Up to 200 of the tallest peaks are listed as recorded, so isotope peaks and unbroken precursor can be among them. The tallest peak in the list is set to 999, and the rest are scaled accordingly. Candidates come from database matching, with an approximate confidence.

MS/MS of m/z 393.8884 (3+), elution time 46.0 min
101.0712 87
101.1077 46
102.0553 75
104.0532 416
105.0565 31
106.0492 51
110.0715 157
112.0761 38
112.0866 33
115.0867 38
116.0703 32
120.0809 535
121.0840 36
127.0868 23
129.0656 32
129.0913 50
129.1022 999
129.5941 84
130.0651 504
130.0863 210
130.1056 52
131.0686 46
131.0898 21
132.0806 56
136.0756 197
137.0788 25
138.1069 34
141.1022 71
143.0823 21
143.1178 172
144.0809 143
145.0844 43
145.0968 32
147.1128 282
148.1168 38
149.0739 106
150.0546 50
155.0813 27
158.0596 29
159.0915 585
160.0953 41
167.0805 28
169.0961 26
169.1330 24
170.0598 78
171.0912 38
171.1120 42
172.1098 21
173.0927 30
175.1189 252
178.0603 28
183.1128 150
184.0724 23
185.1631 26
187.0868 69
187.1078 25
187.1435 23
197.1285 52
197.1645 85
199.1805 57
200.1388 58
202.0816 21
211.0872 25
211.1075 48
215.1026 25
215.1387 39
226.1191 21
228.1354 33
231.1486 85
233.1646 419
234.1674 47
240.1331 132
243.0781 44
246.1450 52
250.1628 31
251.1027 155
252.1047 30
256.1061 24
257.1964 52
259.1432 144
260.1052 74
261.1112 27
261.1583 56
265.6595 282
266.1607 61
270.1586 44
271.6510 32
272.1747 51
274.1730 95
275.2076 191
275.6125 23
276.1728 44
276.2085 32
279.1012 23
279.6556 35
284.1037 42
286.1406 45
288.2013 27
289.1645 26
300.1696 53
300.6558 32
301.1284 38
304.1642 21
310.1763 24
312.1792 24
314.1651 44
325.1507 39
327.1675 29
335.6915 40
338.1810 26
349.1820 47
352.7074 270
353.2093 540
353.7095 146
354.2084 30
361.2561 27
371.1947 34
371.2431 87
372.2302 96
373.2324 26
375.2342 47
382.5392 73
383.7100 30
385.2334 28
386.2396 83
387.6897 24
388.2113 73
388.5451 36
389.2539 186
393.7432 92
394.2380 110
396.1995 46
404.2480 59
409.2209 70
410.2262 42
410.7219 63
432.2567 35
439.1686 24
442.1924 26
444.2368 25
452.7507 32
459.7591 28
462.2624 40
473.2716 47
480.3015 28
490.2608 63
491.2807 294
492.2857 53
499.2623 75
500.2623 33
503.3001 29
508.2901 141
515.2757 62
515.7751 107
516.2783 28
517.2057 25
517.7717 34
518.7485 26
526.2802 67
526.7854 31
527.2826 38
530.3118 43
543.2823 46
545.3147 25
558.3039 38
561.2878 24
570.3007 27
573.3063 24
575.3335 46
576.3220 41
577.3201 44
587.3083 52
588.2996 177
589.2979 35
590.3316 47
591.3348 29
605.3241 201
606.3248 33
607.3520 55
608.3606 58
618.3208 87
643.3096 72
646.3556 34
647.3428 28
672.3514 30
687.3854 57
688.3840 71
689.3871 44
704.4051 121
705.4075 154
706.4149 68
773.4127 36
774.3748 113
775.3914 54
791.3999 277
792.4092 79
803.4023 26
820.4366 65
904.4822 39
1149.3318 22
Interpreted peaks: y1 +K 147.1128, y2 +K 275.2076, y2++ 138.1069, y3 +E 404.2480, y4 +S 491.2807, y4++ 246.1450, y5 +N 605.3241, y6 +W 791.3999, y6++ 396.1995, y7 +I 904.4822, y7++ 452.7507, y8++ +F 526.2802, b2 +KF 276.1728, b3 +I 389.2539, b4 +W 575.3335, y1-H2O 129.1022, y1-NH3 130.0863, y2-H2O 257.1964, y2-NH3++ 129.5941, y3-H2O 386.2396, y4-H2O 473.2716, y5-H2O 587.3083, y5-NH3 588.2996, y6-NH3 774.3748, y6-NH3++ 387.6897, y7-NH3++ 444.2368, y8-NH3++ 517.7717, b2-NH3 259.1432, b3-H2O 371.2431, b3-NH3 372.2302, b4-NH3 558.3039, b4-NH3++ 279.6556, b5-NH3 672.3514, a1 101.1077, a3 361.2561, prec-NH3+++ 388.2113, prec++ 590.3316, internal-WNSE 517.2057, immonium E 102.0553, immonium F 120.0809, immonium W 159.0915, immonium F M+1 121.0840, y1-NH3 M+1 131.0898, y1 M+1 148.1168, immonium W M+1 160.0953, y2 M+1 276.2085, b3-NH3 M+1 373.2324, prec-NH3+++ M+1 388.5451, y4 M+1 492.2857, y8++ M+1 526.7854, y8++ M+2 527.2826, y5-NH3 M+1 589.2979, y5 M+1 606.3248, y6 M+1 792.4092
Peptide candidates:
#1 KFIWNSEKK | secure, 99%
Elemental formula: C56H86N14O14 | Precursor mass error: -1.2 ppm | Bonds covered: 8 of 8 | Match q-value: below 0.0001 | Organism: Mus musculus | Precursor neutral mass: 1178.643 Da | Stretches of unproven order: none

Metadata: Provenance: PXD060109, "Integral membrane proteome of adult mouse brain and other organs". The origin of the sample is Mus musculus. Conditions of this sample: genotype: wild type; material: heart; extract: integral membrane fraction (carbonate-extracted); time: adult. The protein sample was treated with trypsin for digestion.